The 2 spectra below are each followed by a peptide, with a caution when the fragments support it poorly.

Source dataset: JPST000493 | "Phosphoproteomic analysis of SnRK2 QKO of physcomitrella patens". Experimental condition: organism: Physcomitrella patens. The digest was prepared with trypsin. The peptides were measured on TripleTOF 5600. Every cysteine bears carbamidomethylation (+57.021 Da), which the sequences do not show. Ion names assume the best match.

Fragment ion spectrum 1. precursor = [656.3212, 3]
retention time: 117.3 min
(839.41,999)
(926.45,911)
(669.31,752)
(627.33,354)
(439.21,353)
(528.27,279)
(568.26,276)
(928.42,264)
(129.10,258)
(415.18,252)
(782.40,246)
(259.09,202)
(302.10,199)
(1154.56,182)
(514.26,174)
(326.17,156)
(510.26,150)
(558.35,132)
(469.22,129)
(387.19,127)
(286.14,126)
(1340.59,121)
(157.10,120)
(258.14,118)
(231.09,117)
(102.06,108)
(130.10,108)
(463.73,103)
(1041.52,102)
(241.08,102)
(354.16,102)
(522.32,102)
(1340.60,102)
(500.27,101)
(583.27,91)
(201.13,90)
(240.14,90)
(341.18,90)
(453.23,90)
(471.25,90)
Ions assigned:
y3 +YEK: 439.21
y4 +E: 568.26
y5 +T: 669.31
y6 +L: 782.40
y7 +G: 839.41
y8 +S: 926.45
y8++: 463.73
y10 +DL: 1154.56
b2 +GV: 157.10
b3 +E: 286.14
b4 +E: 415.18
b5 +I: 528.27
b6 +V: 627.33
b9 +GED: 928.42
b10 +L: 1041.52
b5-H2O: 510.26
a2: 129.10
a3: 258.14
int(EE-H2O): 241.08
int(EE): 259.09
int(VEEI): 471.25
immonium E: 102.06
Possible peptides:
  GVEEIVGEDLSGLTEYEK (almost certain, 99%)

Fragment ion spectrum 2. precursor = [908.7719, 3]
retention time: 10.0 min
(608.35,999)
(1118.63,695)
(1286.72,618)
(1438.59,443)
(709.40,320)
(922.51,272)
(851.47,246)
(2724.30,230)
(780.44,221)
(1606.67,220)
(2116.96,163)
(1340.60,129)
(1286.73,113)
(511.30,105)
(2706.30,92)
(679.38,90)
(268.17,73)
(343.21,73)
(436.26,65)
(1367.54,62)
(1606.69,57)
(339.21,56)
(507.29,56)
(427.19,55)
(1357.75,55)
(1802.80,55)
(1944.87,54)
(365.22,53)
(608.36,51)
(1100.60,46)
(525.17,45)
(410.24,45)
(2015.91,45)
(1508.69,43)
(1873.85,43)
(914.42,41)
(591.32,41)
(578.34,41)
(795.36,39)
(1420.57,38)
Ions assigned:
y3 +PAR: 343.21
y5 +PA: 511.30
y6 +P: 608.35
y7 +T: 709.40
y8 +A: 780.44
y9 +A: 851.47
y10 +A: 922.51
y12 +PV: 1118.63
y14 +PA: 1286.72
y15 +A: 1357.75
y15++: 679.38
b6: 525.17
b15: 1367.54
b16 +A: 1438.59
b18 +PA: 1606.67
b20 +PV: 1802.80
b21 +A: 1873.85
b22 +A: 1944.87
b23 +A: 2015.91
b24 +T: 2116.96
y6-NH3: 591.32
b6-H3PO4: 427.19
b10-H3PO4: 795.36
b16-H3PO4: 1340.60
b16-H2O: 1420.57
b18-H3PO4: 1508.69
precursor: 2724.30
int(APV): 268.17
int(PAPV): 365.22
int(PVAAA): 410.24
int(PAPVA): 436.26
int(PAPVAA): 507.29
Possible peptides:
  TGAGAS(ph)PPSSSGTTQAPAPVAAATPPAPAR (more likely than not, 75%)
  T(ph)GAGASPPSSSGTTQAPAPVAAATPPAPAR (less likely, 10%)